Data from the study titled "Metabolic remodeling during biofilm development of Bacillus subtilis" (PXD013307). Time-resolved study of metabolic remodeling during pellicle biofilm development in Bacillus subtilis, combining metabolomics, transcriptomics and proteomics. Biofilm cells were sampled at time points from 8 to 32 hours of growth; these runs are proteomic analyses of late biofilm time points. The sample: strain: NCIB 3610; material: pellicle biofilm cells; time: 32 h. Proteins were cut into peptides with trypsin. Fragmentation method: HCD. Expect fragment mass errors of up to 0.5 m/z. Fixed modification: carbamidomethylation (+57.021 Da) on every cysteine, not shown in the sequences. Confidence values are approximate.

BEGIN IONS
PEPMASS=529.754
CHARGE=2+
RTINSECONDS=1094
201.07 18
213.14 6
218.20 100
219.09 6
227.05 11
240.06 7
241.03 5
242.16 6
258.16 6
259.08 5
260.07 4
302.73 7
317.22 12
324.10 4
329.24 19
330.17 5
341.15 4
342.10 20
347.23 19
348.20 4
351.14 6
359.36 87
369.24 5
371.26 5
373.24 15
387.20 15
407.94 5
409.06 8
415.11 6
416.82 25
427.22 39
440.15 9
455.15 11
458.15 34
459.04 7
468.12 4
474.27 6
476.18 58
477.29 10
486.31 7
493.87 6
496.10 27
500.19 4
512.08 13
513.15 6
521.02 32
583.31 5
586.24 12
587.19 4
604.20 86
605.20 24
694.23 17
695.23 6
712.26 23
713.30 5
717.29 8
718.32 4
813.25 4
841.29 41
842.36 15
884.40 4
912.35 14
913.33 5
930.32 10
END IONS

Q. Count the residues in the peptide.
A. 9 amino acid residues.

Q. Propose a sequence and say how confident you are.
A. [-17.0265]-QDDIKEEAK (secure, 99%)

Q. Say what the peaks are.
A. 218.20 is y2 +AK; 347.23 is y3 +E; 476.18 is y4 +E; 604.20 is y5 +K; 302.73 is y5^2; 717.29 is y6 +I; 359.36 is y6^2; 416.82 is y7^2 +D; 474.27 is y8^2 +D; 227.05 is b2 +[-17.0265]-QD; 342.10 is b3 +D; 455.15 is b4 +I; 583.31 is b5 +K; 712.26 is b6 +E; 841.29 is b7 +E; 912.35 is b8 +A; 201.07 is y2-NH3; 329.24 is y3-H2O; 586.24 is y5-H2O; 930.32 is y8-NH3; 324.10 is b3-H2O; 694.23 is b6-H2O; 884.40 is a8; 521.02 is prec-H2O^2; 477.29 is y4 M+1; 605.20 is y5 M+1; 713.30 is b6 M+1; 718.32 is y6 M+1; 842.36 is b7 M+1; 913.33 is b8 M+1

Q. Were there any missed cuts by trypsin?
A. 1 missed, following K5.

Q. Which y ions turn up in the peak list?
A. y2, y3, y4, y5, y6, y7 and y8.

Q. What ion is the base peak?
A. That's y2 at m/z 218.20, in other words the last 2 residues (AK), charge 1+.